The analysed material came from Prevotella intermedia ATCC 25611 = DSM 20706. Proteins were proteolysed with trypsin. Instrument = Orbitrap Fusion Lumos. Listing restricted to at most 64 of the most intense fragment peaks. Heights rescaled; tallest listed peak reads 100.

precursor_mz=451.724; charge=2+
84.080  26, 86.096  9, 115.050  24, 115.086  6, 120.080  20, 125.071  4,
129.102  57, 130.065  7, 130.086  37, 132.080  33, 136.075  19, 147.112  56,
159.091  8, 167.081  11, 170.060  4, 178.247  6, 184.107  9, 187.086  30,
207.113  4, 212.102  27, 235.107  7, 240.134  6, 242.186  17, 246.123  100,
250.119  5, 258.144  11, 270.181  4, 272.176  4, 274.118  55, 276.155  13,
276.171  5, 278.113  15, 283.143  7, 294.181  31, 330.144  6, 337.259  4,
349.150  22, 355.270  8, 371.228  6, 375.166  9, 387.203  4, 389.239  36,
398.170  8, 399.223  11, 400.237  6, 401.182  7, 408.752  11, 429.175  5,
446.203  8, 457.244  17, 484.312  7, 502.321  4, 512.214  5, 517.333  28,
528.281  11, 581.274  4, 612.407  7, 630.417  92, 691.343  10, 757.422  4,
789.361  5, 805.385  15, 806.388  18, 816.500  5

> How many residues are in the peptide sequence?
Number of residues: 7.

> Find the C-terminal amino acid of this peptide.
Lysine, K.

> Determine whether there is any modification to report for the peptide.
Negative.

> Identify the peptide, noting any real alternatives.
{"PNYAYFK": "99%"}

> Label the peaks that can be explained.
y1-H2O 129.102, y1 147.112, y1-NH3 130.086, y2 294.181, b2 212.102, Imm-K-NH3 84.080, NYA internal 349.150, Imm-F 120.080, Imm-Y 136.075, y3 457.244, y6 805.385, y4 528.281, y5 691.343, b3 375.166, a2 184.107, b4 446.203, YAY internal 398.170, NYAY internal 512.214, y2-H2O 276.171, b4-NH3 429.175

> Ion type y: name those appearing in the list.
y1, y2, y3, y4, y5 and y6.

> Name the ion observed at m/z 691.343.
m/z 691.343, ion y5, the last 5 residues (YAYFK), charge 1+.

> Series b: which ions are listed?
b2, b3 and b4.

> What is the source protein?
Cell envelope biogenesis protein OmpA (CTM62_09110, A0A2D3L8F9), residues 537 to 543 (other genes whose proteins hold it: 11).